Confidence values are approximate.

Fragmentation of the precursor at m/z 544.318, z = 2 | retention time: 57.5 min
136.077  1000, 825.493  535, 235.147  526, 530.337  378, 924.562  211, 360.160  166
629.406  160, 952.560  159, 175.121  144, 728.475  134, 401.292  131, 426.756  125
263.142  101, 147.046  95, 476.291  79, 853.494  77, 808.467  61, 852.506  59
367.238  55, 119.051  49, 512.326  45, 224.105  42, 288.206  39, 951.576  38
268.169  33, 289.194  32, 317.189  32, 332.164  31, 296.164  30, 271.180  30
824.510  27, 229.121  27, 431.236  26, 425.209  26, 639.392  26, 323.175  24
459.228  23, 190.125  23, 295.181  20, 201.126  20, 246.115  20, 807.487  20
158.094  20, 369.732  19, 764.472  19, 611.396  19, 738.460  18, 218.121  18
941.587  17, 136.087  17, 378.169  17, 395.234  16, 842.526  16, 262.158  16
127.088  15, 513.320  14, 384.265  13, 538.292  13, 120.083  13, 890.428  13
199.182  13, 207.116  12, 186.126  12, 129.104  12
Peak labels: no ion series assigned
Top candidate: none found

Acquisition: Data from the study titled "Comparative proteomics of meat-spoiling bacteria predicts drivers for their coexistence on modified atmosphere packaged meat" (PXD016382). Conditions of this sample: material: bacterial cells; medium: meat simulation medium; time: exponential growth phase. The enzyme used for digestion was trypsin. The instrument was Q Exactive HF-X, and the fragmentation method was HCD.